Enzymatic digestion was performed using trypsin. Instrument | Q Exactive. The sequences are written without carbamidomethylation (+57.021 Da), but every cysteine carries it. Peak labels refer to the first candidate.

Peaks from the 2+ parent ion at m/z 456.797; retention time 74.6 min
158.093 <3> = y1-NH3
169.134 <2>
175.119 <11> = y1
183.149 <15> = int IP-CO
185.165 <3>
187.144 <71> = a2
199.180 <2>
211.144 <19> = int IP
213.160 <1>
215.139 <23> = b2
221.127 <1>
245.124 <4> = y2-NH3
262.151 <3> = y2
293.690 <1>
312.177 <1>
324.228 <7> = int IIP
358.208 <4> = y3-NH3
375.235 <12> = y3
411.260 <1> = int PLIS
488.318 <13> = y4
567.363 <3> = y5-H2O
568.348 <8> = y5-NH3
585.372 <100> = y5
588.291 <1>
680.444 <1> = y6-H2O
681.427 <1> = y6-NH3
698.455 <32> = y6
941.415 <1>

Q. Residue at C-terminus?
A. R, arginine.

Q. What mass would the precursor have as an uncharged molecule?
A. 911.579 Da, where the mass equals 2 times (m/z − 1.00728).

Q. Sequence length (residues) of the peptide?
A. A total of 8 residues.

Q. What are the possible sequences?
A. TIIPLISR (confidence 0.99)

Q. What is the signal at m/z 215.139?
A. m/z 215.139: b2, the first 2 residues (TI), charge 1+.

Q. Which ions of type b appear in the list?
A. b2.